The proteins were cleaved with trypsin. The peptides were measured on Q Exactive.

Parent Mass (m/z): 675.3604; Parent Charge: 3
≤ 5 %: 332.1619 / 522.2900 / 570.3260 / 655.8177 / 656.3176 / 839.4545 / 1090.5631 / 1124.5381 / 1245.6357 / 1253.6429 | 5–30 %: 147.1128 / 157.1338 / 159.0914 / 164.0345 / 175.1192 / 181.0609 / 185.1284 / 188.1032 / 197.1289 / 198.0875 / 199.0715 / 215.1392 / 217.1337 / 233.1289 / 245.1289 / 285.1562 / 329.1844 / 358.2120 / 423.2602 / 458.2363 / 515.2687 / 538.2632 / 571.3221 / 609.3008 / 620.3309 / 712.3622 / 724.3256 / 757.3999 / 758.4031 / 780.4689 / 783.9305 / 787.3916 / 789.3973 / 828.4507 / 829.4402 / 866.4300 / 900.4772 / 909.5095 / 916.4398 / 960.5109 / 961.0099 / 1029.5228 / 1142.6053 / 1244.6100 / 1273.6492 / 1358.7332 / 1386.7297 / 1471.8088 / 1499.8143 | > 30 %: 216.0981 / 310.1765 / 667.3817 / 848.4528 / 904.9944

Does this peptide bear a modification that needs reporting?
None.

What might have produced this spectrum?
- SQIESIRDSVELPFLYK: 0.99

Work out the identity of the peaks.
216.0981 b2; 904.9944 y15++; 848.4528 y14++; 310.1765 y2; 667.3817 y5; 458.2363 internal RDSV; 783.9305 y13++; 147.1128 y1; 245.1289 internal PF; 358.2120 internal LPF; 199.0715 b2-NH3; 423.2602 y3; 961.0099 y16-NH3++ isotope; 780.4689 y6; 217.1337 internal PF-CO; 909.5095 y7; 960.5109 y16-NH3++; 329.1844 b3; 1244.6100 b11; 198.0875 b2-H2O; 188.1032 a2; 839.4545 y14-H2O++; 570.3260 y4

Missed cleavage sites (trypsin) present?
Missed cleavage count: 1; located after R7.

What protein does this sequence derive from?
Proteasome-associated ATPase (arc, Q0RLU1), residues 252 to 268.

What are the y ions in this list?
y1, y2, y3, y4, y5, y6, y7, y13, y14 and y15.

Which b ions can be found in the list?
b2, b3 and b11.